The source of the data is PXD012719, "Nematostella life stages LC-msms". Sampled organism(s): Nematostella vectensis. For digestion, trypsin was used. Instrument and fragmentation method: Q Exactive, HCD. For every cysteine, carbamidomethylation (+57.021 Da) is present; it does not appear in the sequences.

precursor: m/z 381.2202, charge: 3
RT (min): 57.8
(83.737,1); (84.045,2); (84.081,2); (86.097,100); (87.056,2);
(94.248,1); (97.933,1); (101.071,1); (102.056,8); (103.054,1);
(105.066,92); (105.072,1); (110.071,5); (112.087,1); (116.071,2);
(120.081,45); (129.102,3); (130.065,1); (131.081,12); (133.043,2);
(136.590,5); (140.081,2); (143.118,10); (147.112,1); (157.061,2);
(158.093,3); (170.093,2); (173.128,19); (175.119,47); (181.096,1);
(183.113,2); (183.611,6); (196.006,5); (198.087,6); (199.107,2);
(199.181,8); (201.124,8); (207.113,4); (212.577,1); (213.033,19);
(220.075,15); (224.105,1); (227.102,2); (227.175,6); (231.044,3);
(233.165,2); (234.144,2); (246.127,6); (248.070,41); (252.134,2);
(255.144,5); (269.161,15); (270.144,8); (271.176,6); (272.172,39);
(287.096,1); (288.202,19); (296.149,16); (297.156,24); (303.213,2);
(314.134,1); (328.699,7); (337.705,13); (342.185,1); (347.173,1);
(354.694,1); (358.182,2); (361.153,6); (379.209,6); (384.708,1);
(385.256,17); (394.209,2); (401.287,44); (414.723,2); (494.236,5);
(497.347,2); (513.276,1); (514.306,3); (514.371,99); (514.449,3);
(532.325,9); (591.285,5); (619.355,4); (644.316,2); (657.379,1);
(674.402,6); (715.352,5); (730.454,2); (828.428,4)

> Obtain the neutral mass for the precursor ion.
1140.639 Da, where the mass equals 3 times (m/z − 1.00728).

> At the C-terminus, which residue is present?
Lysine (K).

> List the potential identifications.
ISLLAMHAASK [strong, 90%]

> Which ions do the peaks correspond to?
| m/z | ion |
|---|---|
| 86.097 | imm(L/I) |
| 173.128 | a2 |
| 201.124 | b2 |
| 715.352 | y7 |
| 110.071 | imm(H) |
| 828.428 | y8 |
| 129.102 | y1-H2O |
| 644.316 | y6 |
| 183.113 | b2-H2O |
| 84.081 | imm(K-NH3) |
| 414.723 | y8++ |
| 358.182 | y7++ |
| 234.144 | y2 |
| 147.112 | y1 |
| 513.276 | y5 |

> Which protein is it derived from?
Uncharacterized protein (NEMVEDRAFT_v1g242245, A7S1R9), residues 200 to 210.